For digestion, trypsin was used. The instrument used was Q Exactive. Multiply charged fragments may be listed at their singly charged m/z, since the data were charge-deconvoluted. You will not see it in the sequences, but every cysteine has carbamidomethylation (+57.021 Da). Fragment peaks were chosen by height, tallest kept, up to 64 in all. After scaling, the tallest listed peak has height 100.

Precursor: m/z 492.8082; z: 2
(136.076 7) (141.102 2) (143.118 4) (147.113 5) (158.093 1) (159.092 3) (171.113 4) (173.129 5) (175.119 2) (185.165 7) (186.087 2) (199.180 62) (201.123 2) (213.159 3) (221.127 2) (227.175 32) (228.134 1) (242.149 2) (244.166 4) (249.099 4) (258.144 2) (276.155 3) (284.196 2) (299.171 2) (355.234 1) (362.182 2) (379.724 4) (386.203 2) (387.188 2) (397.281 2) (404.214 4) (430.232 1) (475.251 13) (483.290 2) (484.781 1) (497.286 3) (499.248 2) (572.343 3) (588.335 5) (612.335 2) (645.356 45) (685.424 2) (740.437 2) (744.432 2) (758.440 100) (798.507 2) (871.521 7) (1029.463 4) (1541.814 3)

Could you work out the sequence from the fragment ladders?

The precursor's neutral mass is 983.602 Da, given m/z 492.8082 and charge 2+.

y ladder (C-terminus first), start = water + proton (19.018):
y1 147.113: +128.095 = K
y2 276.155: +129.042 = E
y3 404.214: +128.059 = Q
y4 475.251: +71.037 = A
y5 588.335: +113.084 = L/I
y6 645.356: +57.021 = G
y7 758.440: +113.084 = L/I
y8 871.521: +113.081 = L/I
From the final y ion to the full peptide (MH+): 113.09 = L/I

The b ions, taken from the N-terminus, build up from a proton (1.007):
b2 227.175: +226.168 = a mass that would fit L/I + L/I
b4 397.281: +170.106 = perhaps A + V, or G + L/I (order unknown)

Match: IIIGIAQEK, calculated mass 983.602 Da. These steps cannot tell L from I.

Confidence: 99%
Peak labels:
758.440	y7
199.180	a2
645.356	y6
227.175	b2
475.251	y4
871.521	y8
588.335	y5
147.113	y1
171.113	internal-IG
379.724	y7²⁺
404.214	y3
143.118	internal-IG-CO
276.155	y2
387.188	y3-NH3
386.203	y3-H2O
284.196	internal-IIG
258.144	y2-H2O
397.281	b4
242.149	internal-GIA
740.437	y7-H2O
355.234	internal-IGIA